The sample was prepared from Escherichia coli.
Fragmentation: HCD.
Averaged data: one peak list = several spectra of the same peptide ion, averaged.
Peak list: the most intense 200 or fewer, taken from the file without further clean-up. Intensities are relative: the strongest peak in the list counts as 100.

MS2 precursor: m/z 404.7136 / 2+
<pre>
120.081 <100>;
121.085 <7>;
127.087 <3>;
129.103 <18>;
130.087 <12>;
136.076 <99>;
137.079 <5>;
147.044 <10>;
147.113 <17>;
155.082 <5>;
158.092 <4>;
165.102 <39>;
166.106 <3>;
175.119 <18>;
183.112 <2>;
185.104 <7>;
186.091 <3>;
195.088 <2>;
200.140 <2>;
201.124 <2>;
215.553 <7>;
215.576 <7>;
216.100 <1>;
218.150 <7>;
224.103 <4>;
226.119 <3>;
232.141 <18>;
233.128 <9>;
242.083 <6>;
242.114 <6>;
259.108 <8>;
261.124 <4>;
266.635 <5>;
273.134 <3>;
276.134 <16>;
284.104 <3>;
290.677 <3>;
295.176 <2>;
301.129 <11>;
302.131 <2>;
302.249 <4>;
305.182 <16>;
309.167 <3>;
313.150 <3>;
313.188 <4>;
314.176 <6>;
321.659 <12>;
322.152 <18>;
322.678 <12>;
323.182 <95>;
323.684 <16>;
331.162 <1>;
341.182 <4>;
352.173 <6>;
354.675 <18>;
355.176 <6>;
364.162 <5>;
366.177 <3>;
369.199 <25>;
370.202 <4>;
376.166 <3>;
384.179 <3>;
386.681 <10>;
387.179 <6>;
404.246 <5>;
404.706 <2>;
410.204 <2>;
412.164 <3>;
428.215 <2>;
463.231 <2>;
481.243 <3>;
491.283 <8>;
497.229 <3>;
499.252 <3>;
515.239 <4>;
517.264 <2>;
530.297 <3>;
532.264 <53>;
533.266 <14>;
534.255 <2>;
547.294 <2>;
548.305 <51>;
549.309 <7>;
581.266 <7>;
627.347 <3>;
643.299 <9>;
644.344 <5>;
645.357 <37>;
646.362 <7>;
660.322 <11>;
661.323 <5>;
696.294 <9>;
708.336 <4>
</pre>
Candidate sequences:
1. YPGSVSAK [firm]
Modifications: none
Chemical formula: C36H57N9O12
Monoisotopic mass: 807.4127 Da
Matched intensity: 43%
Assigned peaks: y1-H2O 129.10, y1-NH3 130.09, imm(Y) 136.08, imm(Y) iso1 137.08, y1 147.11, y2-H2O 200.14, y2-NH3 201.12, y2 218.15, internal-PGS-H2O 224.10, a2 233.13, internal-PGS 242.11, b2 261.12, y3 305.18, y7-H2O++ 314.18, y7++ 323.18, y7++ iso1 323.68, internal-GSVS 331.16, internal-PGSV 341.18, internal-PGSVS 428.22, y5 491.28, internal-PGSVSA 499.25, y6-H2O 530.30, y6 548.31, y6 iso1 549.31, y7-H2O 627.35, y7 645.36, y7 iso1 646.36